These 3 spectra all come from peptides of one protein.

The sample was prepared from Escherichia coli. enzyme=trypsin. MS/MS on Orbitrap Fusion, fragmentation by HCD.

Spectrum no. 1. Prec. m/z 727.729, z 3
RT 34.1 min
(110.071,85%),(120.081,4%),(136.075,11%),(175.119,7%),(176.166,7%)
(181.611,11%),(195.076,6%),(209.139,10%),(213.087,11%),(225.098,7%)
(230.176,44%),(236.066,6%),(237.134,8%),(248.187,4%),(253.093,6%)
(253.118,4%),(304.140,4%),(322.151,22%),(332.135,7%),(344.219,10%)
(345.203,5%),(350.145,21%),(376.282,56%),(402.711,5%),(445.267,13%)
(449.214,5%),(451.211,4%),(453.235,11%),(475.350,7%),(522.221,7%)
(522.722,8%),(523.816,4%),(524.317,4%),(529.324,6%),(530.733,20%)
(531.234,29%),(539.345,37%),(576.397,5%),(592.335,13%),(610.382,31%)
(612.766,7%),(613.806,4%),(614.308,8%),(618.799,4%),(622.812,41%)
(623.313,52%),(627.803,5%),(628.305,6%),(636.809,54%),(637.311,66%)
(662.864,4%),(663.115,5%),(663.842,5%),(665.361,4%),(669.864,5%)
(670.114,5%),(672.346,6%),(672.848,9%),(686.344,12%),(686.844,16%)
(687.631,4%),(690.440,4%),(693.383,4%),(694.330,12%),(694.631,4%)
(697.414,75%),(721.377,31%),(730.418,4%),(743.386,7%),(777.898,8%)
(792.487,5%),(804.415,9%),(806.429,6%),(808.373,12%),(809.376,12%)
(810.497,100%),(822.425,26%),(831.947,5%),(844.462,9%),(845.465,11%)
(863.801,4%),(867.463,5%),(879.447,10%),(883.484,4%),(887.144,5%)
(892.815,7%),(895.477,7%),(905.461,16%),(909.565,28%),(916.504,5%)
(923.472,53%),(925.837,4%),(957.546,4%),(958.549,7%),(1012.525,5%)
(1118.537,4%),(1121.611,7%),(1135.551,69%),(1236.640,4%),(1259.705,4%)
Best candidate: [+229.1629]-NTFETTPDHVLSAYK[+229.1629] (secure, 99%)
Identified fragments:
376.28  y1
539.35  y2
610.38  y3
697.41  y4
810.50  y5
909.57  y6
523.82  y7^2
344.22  b1
445.27  b2
592.34  b3
721.38  b4
822.43  b5
923.47  b6
1135.55  b8
636.81  b9^2
686.34  b10^2
792.49  y5-18
804.42  b5-18
905.46  b6-18
1118.54  b8-17
627.80  b9-18^2
628.31  b9-17^2
777.90  b12-17^2
693.38  a4
895.48  a6
209.14  int. HV-28
213.09  int. PD
225.10  int. DH-28
237.13  int. HV
253.09  int. DH
350.15  int. PDH
449.21  int. PDHV
110.07  imm H
120.08  imm F
136.08  imm Y
524.32  y7^2 isotope
637.31  b9^2 isotope
686.84  b10^2 isotope

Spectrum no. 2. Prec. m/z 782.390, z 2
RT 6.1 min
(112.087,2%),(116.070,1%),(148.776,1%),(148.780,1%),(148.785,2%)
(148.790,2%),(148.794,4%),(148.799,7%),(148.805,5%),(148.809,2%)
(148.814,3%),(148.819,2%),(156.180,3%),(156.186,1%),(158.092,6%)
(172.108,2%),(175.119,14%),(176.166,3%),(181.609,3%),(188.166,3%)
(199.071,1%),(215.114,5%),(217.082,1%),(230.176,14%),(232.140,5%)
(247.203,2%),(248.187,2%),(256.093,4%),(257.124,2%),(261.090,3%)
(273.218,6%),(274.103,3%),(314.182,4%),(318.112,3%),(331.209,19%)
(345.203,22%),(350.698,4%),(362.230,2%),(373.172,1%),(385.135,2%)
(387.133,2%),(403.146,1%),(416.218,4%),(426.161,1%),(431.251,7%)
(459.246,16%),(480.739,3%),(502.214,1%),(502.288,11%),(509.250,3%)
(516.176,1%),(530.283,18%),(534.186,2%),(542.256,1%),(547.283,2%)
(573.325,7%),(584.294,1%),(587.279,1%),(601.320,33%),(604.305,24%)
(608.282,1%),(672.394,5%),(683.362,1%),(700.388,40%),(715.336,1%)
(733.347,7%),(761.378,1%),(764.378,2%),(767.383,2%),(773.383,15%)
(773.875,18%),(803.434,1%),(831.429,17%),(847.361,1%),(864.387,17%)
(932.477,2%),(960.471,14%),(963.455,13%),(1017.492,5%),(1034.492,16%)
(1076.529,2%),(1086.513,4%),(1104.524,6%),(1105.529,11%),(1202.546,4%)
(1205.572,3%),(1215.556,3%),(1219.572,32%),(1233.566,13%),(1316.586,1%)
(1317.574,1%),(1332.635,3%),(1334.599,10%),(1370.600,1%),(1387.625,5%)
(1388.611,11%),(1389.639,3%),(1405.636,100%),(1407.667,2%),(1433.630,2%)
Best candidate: [+229.1629]-DNAAVMEGSEVGR (secure, 99%)
Identified fragments:
175.12  y1
232.14  y2
331.21  y3
547.28  y5
604.31  y6
733.35  y7
864.39  y8
963.46  y9
1034.49  y10
1105.53  y11
1219.57  y12
345.20  b1
459.25  b2
530.28  b3
601.32  b4
700.39  b5
831.43  b6
960.47  b7
1017.49  b8
1104.52  b9
1233.57  b10
1332.64  b11
1389.64  b12
158.09  y1-17
215.11  y2-17
314.18  y3-17
587.28  y6-17
715.34  y7-18
847.36  y8-17
1202.55  y12-17
584.29  b4-17
683.36  b5-17
1086.51  b9-18
1215.56  b10-18
431.25  a2
502.29  a3
803.43  a6
932.48  a7
1076.53  a9
1205.57  a10
773.38  precursor-18^2
773.88  precursor-17^2
199.07  int. SE-18
217.08  int. SE
256.09  int. EGS-18
257.12  int. NAA
261.09  int. ME
274.10  int. EGS
318.11  int. MEG
373.17  int. GSEV
403.15  int. EGSE
112.09  imm R-17

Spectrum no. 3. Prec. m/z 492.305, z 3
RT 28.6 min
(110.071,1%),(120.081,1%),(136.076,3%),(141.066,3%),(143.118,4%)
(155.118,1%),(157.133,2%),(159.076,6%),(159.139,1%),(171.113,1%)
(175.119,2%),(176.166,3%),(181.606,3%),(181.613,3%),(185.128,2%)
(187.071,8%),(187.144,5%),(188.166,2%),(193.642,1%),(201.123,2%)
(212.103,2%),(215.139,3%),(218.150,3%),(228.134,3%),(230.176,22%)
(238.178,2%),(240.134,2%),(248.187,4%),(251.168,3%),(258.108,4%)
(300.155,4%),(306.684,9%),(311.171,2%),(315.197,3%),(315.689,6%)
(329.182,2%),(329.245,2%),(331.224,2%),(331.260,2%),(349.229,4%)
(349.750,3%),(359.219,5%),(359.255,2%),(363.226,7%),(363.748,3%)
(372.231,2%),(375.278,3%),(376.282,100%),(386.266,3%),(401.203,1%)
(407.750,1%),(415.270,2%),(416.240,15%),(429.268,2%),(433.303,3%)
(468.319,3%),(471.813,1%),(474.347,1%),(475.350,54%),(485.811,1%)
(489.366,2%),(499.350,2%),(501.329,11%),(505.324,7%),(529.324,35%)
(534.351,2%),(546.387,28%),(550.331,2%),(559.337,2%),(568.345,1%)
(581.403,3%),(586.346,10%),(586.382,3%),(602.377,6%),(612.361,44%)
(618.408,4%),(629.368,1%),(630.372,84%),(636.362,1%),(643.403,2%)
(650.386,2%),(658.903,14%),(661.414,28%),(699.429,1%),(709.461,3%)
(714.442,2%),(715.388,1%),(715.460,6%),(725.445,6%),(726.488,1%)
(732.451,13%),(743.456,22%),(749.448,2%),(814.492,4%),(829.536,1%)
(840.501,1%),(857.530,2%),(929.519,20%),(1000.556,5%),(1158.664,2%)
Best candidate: [+229.1629]-EGITIADAVK[+229.1629] (secure, 99%)
Identified fragments:
376.28  y1
475.35  y2
238.18  y2^2
546.39  y3
661.41  y4
732.45  y5
359.22  b1
416.24  b2
529.32  b3
630.37  b4
743.46  b5
814.49  b6
929.52  b7
1000.56  b8
359.26  y1-17
643.40  y4-18
714.44  y5-18
550.33  y9-17^2
612.36  b4-18
725.45  b5-18
331.22  a1
501.33  a3
602.38  a4
715.46  a5
143.12  int. GI-28
157.13  int. IA-28
171.11  int. GI
185.13  int. IA
Probably mixed in: [+229.1629]-RVLQMLEK[+229.1629] [z=3] - y2 505.32, y3 618.41, b4 726.49, y4 749.45, b5 857.53

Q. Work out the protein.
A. Phosphoribosylformylglycinamidine synthase (purL, Q8XA46).

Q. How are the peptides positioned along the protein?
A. NTFETTPDHVLSAYK (243-257), DNAAVMEGSEVGR (258-270), EGITIADAVK (629-638).

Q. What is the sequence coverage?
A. The coverage comes to 38 of 1295 residues, or 3%.